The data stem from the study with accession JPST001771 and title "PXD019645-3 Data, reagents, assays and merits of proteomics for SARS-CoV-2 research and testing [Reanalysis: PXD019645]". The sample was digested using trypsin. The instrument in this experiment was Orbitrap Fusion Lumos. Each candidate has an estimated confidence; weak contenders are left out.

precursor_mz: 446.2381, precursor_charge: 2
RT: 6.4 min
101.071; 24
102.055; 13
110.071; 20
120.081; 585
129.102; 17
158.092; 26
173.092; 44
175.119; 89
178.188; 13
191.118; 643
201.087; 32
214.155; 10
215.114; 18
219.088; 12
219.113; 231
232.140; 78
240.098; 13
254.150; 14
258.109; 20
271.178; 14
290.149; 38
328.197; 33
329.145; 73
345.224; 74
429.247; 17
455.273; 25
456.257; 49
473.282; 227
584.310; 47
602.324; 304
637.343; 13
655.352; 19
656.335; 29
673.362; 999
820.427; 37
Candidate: AFAEQLGR [confident]
Molecular formula: C39H62N12O12 | Precursor mass error: +0.7 ppm | Bonds covered: 7 of 7 | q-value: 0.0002 | Observed mass: 890.462 Da | Order not shown by the fragments: none
Peak identities: [(101.071, "imm Q"), (102.055, "imm E"), (120.081, "imm F"), (158.092, "y1-17"), (173.092, "AE-28 internal"), (175.119, "y1"), (191.118, "a2"), (201.087, "AE internal"), (215.114, "y2-17"), (219.113, "b2"), (232.140, "y2"), (240.098, "EQ-18 internal"), (258.109, "EQ internal"), (290.149, "b3"), (328.197, "y3-17"), (329.145, "AEQ internal"), (345.224, "y3"), (455.273, "y4-18"), (456.257, "y4-17"), (473.282, "y4"), (584.310, "y5-18"), (602.324, "y5"), (655.352, "y6-18"), (656.335, "y6-17"), (673.362, "y6"), (820.427, "y7")]